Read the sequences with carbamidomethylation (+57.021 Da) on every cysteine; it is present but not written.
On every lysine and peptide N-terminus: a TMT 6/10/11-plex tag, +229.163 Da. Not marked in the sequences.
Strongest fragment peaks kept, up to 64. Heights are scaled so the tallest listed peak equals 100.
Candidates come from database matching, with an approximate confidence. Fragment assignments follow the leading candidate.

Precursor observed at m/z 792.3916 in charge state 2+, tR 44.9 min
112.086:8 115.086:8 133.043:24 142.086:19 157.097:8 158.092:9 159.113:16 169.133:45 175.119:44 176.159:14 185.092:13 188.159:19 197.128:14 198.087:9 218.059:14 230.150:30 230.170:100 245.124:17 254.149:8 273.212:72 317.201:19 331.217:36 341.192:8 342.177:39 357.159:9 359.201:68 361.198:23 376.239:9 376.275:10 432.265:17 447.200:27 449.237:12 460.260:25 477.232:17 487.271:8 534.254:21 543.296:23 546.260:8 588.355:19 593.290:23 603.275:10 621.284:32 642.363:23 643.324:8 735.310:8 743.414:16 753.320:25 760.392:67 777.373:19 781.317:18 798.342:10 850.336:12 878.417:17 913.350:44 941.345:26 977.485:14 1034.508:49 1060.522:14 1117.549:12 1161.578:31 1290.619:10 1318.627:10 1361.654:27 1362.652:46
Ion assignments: 175.119 (y1 +R), 359.201 (y3 +PS), 777.373 (y7), 878.417 (y8 +T), 977.485 (y9 +V), 460.260 (b2 +ET), 158.092 (y1-NH3), 245.124 (y2-NH3), 341.192 (y3-H2O), 342.177 (y3-NH3), 1060.522 (y10-CH4SO), 1161.578 (y11-CH4SO), 543.296 (b3-CH4SO), 642.363 (b4-CH4SO), 743.414 (b5-CH4SO), 331.217 (a1), 432.265 (a2), 760.392 (p-CH4SO(2+)), 112.086 (imm(R-NH3)), 230.170 (tag ion)
Proposed peptide: ETM[Oxidation]VTSTTEPSR 98%
Precursor mass error: -1.6 ppm; Matched intensity: 41%; Backbone bonds with an ion: 6 of 11; Source protein: Glucosidase 2 subunit beta (PRKCSH, P14314); Protein positions: 488-499; Protein's organism: Homo sapiens; Measured neutral mass: 1582.769 Da; Order not fixed by the main ion series: E1-T2, S6-E9, P10-S11

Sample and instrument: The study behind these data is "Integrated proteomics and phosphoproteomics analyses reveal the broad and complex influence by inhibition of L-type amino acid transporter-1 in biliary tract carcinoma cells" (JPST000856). Biological source: Homo sapiens. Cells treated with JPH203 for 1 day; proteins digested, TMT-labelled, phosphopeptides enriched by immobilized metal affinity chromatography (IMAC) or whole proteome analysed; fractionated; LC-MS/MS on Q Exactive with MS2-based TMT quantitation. Sample details: strain: KKU-213; material: biliary tract cancer cells; extract: whole proteome. The digesting enzyme was trypsin. The measurements were made on Q Exactive.